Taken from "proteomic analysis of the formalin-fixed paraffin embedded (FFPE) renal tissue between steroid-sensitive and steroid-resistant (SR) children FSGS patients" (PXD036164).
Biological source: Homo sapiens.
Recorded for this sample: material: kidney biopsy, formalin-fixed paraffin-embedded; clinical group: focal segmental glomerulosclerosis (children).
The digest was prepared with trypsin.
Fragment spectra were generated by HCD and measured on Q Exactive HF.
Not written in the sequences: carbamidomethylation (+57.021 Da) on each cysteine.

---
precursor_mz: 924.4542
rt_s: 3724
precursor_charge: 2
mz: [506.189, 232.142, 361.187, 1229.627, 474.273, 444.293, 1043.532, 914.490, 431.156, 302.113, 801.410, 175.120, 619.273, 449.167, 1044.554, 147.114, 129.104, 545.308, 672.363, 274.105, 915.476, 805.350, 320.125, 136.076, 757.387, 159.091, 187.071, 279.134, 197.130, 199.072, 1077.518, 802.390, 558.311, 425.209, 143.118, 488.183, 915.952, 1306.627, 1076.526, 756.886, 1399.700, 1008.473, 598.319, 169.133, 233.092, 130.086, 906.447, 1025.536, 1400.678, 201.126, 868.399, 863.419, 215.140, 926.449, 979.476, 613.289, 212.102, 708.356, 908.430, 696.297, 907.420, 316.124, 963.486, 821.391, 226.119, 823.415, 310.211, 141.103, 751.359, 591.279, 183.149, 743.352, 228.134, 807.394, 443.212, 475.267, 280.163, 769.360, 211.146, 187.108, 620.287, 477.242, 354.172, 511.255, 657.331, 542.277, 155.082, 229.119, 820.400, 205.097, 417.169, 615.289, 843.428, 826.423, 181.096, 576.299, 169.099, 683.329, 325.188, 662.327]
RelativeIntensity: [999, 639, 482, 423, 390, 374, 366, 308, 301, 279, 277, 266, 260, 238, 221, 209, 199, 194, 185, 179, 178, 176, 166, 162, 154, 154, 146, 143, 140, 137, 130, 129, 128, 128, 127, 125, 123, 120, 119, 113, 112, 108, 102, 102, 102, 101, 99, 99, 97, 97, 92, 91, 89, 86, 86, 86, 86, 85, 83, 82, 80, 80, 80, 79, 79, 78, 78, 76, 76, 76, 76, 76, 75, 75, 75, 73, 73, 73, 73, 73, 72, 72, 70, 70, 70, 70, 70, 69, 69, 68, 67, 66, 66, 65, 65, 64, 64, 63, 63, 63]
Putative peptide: (+27.99)-GFSEGLWEIENNPTVK
Confidence in the match: fairly confident, 85%
Mods: formylation on the N-terminus | Precursor mass error: +10.9 ppm | Matched intensity: 38% | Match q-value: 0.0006 | From protein: Hepatoma-derived growth factor (HDGF, P51858) | Organism: Homo sapiens | Residues the ladder does not order: G1-F2, N11-V15
Matched peaks: [(129.104, "y1-H2O"), (130.086, "y1-NH3"), (147.114, "y1"), (159.091, "W immonium"), (205.097, "a2"), (233.092, "b2"), (274.105, "internal-SEG"), (302.113, "b3-H2O"), (320.125, "b3"), (431.156, "b4-H2O"), (449.167, "b4"), (488.183, "b5-H2O"), (506.189, "b5"), (591.279, "a6"), (619.273, "b6"), (672.363, "y6"), (801.410, "y7"), (805.350, "b7"), (914.490, "y8"), (1025.536, "y9-H2O"), (1043.532, "y9"), (1229.627, "y10"), (1399.700, "y12")]